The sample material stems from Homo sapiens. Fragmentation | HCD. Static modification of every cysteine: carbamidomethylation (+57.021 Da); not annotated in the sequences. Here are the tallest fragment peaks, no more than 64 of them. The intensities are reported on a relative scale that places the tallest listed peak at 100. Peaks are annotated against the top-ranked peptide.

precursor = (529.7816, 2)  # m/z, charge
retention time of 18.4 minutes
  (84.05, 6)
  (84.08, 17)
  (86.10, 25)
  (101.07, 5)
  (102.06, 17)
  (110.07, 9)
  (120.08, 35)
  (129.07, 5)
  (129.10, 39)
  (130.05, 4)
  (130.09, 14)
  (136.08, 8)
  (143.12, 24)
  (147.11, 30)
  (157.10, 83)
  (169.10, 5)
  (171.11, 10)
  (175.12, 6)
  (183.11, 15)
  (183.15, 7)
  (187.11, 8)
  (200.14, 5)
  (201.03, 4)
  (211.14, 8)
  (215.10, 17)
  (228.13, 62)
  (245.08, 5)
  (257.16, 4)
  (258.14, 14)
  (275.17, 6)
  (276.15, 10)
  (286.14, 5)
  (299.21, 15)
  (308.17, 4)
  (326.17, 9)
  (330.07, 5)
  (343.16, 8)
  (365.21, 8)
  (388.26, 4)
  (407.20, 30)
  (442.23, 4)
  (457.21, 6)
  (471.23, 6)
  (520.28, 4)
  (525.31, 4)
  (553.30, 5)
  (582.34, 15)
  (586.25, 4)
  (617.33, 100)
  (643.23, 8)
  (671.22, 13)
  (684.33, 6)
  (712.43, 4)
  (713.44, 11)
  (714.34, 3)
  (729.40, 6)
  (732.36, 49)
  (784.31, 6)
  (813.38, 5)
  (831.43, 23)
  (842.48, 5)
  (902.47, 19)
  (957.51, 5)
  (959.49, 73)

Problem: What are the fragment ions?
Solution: 147.11 -> y1, 276.15 -> y2, 407.20 -> y3, 520.28 -> y4, 617.33 -> y5, 732.36 -> y6, 831.43 -> y7, 902.47 -> y8, 959.49 -> y9, 157.10 -> b2, 228.13 -> b3, 442.23 -> b5, 130.09 -> y1-NH3, 258.14 -> y2-H2O, 129.10 -> a2, 200.14 -> a3, 101.07 -> int GA-CO, 129.07 -> int GA, 143.12 -> int AV-CO, 171.11 -> int AV, 183.15 -> int PI-CO, 187.11 -> int VD-CO, 211.14 -> int PI, 215.10 -> int VD, 286.14 -> int AVD, 326.17 -> int DPI, 343.16 -> int GAVD, 457.21 -> int DPIM, 471.23 -> int PIME, 84.05 -> imm(E-H2O), 84.08 -> imm(K-NH3), 86.10 -> imm(L/I), 102.06 -> imm(E)

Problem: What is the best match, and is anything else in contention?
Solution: VGAVDPIMEK
Conf.: very high, 99%

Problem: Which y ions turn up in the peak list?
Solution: y1, y2, y3, y4, y5, y6, y7, y8 and y9.